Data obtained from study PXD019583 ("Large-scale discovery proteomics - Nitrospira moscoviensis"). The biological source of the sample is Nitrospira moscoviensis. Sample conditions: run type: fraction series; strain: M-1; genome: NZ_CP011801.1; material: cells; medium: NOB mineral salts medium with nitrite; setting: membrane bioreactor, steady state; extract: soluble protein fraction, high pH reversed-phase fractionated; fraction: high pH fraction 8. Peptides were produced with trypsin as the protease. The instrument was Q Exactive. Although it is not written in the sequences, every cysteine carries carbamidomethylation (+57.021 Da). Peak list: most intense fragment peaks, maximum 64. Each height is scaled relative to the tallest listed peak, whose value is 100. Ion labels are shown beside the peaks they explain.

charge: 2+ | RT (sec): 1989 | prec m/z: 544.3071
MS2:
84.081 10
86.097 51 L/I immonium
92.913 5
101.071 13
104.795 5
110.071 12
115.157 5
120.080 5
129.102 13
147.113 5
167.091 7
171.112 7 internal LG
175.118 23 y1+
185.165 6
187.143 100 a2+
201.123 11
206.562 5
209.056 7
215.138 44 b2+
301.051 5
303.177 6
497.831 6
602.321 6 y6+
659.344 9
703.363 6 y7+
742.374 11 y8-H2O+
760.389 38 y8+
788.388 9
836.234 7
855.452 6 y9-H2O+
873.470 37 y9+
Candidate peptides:
1) TLLGTSSGPVR - 99%
Molecular formula: C46H82N14O16 | Matched intensity: 69% | Cleavages seen: 5 of 10 | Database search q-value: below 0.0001 | From protein: TniQ domain-containing protein (NITMOv2_0117, A0A0K2G7H6) | Species: Nitrospira moscoviensis | Observed mass: 1086.600 Da